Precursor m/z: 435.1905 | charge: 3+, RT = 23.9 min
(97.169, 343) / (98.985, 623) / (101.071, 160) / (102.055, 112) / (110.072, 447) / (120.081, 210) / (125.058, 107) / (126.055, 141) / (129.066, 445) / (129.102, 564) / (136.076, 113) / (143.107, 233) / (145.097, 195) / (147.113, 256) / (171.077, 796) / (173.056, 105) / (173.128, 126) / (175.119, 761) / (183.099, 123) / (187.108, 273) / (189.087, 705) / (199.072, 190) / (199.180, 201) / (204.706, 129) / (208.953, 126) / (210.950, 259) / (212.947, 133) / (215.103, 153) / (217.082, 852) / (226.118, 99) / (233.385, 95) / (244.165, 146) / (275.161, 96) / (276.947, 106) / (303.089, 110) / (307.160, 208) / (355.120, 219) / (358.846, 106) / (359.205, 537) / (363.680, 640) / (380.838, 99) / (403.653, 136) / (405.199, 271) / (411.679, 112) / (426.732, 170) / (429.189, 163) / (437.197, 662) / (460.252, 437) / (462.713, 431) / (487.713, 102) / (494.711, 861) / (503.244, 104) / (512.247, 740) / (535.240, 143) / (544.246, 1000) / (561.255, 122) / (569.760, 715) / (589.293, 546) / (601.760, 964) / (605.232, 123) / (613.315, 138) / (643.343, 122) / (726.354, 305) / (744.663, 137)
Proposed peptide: TDVDM[+15.9949]HETPSR - 0.99
PTMs: oxidation on M5
Intensity explained: 60%
Cleavages seen: 9 of 10
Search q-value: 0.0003
Measured neutral mass: 1302.550 Da
Matched peaks: 102.06 [imm. E]; 110.07 [imm. H]; 175.12 [y1]; 187.11 [internal DV-CO]; 189.09 [a2]; 199.07 [b2-H2O]; 215.10 [internal DV]; 217.08 [b2]; 359.21 [y3]; 363.68 [y6 2+]; 405.20 [y7-CH4SO 2+]; 429.19 [prec-H2O 3+]; 437.20 [y7 2+]; 460.25 [y4]; 462.71 [y8-CH4SO 2+]; 494.71 [y8 2+]; 512.25 [y9-CH4SO 2+]; 535.24 [y9-H2O 2+]; 544.25 [y9 2+]; 569.76 [y10-CH4SO 2+]; 589.29 [y5]; 601.76 [y10 2+]; 726.35 [y6]

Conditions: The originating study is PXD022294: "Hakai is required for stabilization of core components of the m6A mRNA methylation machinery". Taxonomy: Drosophila melanogaster. Recorded for this sample: strain: S2R+; material: cells; genotype: control knockdown (lacZ dsRNA). Peptides were generated by digestion with trypsin. MS instrument: Q Exactive Plus | fragmentation: HCD.